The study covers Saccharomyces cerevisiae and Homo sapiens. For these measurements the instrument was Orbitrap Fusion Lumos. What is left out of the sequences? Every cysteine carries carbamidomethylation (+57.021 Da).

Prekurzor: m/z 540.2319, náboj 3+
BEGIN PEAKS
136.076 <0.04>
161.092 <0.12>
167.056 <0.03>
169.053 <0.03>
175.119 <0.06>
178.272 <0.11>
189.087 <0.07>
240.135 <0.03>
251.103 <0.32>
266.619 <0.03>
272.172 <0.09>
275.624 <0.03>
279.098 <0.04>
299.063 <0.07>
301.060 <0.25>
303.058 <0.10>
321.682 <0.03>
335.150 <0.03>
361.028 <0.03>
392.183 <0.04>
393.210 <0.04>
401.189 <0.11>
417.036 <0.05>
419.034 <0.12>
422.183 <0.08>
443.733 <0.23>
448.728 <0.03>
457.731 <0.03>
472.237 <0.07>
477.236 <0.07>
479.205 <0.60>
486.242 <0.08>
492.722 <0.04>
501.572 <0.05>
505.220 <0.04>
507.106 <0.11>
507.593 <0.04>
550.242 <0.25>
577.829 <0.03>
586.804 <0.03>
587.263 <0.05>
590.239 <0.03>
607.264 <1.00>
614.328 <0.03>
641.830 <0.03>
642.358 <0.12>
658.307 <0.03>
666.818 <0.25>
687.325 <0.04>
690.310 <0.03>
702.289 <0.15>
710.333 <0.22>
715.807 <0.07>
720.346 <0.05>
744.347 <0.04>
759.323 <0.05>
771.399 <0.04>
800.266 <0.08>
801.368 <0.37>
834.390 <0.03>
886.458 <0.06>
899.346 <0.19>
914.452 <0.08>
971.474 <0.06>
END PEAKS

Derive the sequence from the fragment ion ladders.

The precursor, m/z 540.2319 with charge state 3+, has neutral mass 1617.674 Da.

Start at 19.018 (water plus a proton) and follow the y series from the C-terminus:
y1 175.119: +156.101 = R
y2 335.150: +160.031 = C(+57.02)
y3 422.183: +87.033 = S
y4 479.205: +57.022 = G
y5 550.242: +71.037 = A
y6 607.264: +57.022 = G
y7 720.346: +113.082 = L/I
y? 834.390: +114.044 = perhaps N, or G + G
From the last y ion to the whole peptide (MH+): 784.29 = an unassigned stretch

For the b series, read from the N-terminus and start from a proton (1.007):
b2 189.087: +188.080 = perhaps G + M, or S + T (order unknown)
b4 505.220: +316.133 = perhaps C(+57.02) + R (order unknown)
b? 899.346: +394.126 = an unassigned stretch

Between the cleavages of b 505.220 and y 834.390, by the precursor mass: 280.08 = an unassigned stretch

Combined: (188.080 Da)(316.133 Da)(280.08 Da)(114.044 Da)LGAGSCR. These steps give only the mass of each gap. Each L may be isoleucine.

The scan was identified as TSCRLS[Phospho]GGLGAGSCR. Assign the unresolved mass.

The gap of 188.080 is TS, calculated 188.080.
The gap of 316.133 is C[Carbamidomethyl]R, calculated 316.132.
The gap of 280.08 is LS[Phospho], calculated 280.082.
The gap of 114.044 is GG, calculated 114.043.
Peptide mass: 1617.675 Da (calculated).

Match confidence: 99%
What each peak is: 161.092 a(2), 175.119 y(1), 189.087 b(2), 266.619 y(5)-H2O++, 275.624 y(5)++, 335.150 y(2), 401.189 b(8)-H3PO4++, 422.183 y(3), 457.731 b(9)-H3PO4++, 479.205 y(4), 486.242 b(10)-H3PO4++, 505.220 b(4), 550.242 y(5), 586.804 y(12)-H3PO4++, 590.239 y(6)-NH3, 607.264 y(6), 666.818 y(13)-H3PO4++, 687.325 b(6)-H3PO4, 710.333 y(14)-H3PO4++, 715.807 y(13)++, 720.346 y(7), 744.347 b(7)-H3PO4, 759.323 y(14)++, 801.368 b(8)-H3PO4, 834.390 y(9), 899.346 b(8), 914.452 b(9)-H3PO4, 971.474 b(10)-H3PO4